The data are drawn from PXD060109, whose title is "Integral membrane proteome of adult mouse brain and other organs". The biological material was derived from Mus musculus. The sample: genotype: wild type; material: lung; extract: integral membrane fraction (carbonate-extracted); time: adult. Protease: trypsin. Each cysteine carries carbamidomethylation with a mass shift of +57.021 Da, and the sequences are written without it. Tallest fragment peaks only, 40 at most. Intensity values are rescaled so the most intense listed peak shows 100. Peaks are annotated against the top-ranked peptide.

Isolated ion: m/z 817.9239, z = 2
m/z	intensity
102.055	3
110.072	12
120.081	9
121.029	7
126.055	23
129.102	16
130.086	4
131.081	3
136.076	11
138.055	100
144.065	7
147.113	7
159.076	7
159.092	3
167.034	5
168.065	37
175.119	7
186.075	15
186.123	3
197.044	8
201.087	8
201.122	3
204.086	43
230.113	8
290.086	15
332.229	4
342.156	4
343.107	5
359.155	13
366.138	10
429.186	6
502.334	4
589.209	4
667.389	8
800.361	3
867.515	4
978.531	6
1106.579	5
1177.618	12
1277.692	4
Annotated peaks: 147.113 y1 +K, 332.229 y3 +GK, 502.334 y5 +AV, 978.531 y9, 1106.579 y10 +Q, 1177.618 y11 +A, 159.076 b2 +SA, 230.113 b3 +A, 359.155 b4 +E, 129.102 y1-H2O, 130.086 y1-NH3, 131.081 a2, 102.055 Imm-E, 120.081 Imm-F
Possible peptides:
1) SAAEVAQDVFDAVGKK (very strong, 99%)
Modified residues: none; Calculated monoisotopic mass: 1633.8312 Da; Backbone bonds with an ion: 9 of 15; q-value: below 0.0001; Protein: Dehydrogenase/reductase SDR family member 7B (Dhrs7b, Q99J47); Protein positions: 266-281; Taxon: Mus musculus